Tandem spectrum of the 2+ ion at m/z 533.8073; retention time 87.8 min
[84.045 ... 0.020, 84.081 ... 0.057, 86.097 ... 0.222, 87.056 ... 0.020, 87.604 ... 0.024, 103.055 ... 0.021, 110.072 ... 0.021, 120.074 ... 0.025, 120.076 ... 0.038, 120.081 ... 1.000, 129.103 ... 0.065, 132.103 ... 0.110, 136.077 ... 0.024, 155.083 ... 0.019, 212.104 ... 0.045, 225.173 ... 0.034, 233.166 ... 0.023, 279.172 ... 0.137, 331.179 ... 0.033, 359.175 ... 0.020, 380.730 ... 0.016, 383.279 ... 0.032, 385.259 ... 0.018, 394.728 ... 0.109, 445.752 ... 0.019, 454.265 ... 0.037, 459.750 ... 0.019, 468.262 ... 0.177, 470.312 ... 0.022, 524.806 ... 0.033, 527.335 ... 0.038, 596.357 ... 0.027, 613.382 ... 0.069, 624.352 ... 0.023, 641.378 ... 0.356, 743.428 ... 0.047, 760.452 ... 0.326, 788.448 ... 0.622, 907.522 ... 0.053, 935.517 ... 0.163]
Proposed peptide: RILSGNFFL (confidence 0.99)
PTMs: none | Elemental formula: C51H79N13O12 | Calculated monoisotopic mass: 1065.5971 Da | Error: +2.7 ppm | Matched intensity: 85% | Source protein: Glutamyl-tRNA(Gln) amidotransferase subunit A, mitochondrial (QRSL1, Q9H0R6) | Residues: 376-384 | Organism: Homo sapiens | Measured neutral mass: 1065.600 Da | Order taken from the database: R1-L3
Annotated peaks: imm(L/I) (86.097), imm(N) (87.056), imm(F) (120.081), y1 (132.103), y2 (279.172), b3 (383.279), b7++ (394.728), b8-NH3++ (459.750), b8++ (468.262), b4 (470.312), parent-H2O++ (524.806), b5 (527.335), a6 (613.382), b6-NH3 (624.352), b6 (641.378), a7 (760.452), b7 (788.448), a8 (907.522), b8 (935.517)

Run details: In terms of species, the sample is from Homo sapiens. Sample details: run type: fraction series; strain: SK-N-MC expressing HLA-A*02:01; material: cells; health: Ewing sarcoma; treatment: interferon gamma; dose: 100 IU/mL; time: 24 h; extract: HLA class I peptides (bb7.2 immunoprecipitation); fraction: 5. These peptides were analyzed without prior protease digestion. The measurements used Orbitrap Fusion as the mass spectrometer and HCD for fragmentation.